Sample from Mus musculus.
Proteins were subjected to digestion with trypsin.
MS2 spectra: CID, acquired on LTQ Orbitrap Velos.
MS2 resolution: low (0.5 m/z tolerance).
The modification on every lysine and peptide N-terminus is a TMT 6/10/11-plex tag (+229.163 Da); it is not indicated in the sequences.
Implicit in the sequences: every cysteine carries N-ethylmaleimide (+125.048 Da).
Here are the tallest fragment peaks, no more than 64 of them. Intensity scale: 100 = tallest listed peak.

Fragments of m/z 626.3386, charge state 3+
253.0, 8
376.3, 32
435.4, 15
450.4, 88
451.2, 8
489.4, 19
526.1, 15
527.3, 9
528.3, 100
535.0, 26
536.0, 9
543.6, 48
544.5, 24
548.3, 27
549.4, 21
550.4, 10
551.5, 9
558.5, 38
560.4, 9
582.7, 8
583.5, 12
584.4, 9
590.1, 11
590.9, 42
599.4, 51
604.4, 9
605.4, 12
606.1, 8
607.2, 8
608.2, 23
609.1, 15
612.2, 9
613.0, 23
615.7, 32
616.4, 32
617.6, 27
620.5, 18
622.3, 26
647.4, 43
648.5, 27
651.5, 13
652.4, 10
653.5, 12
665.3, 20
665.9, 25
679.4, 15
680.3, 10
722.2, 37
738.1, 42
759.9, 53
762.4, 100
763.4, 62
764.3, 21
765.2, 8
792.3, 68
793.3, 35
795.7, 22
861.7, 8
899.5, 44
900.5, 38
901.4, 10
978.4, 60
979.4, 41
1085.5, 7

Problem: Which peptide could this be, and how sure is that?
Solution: YNDGLWHDVIFIR
Conf.: secure, 99%

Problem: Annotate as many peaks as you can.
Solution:
y3	435.4
y4	548.3
y5	647.4
y6	762.4
y7	899.5
y7++	450.4
y8	1085.5
y8++	543.6
b3	622.3
b4	679.4
b5	792.3
b6	978.4
b7++	558.5
b8++	615.7
b9++	665.3
b10++	722.2
b11++	795.7
p-H2O+++	620.5
y6 M+1	763.4
b5 M+1	793.3
b6 M+1	979.4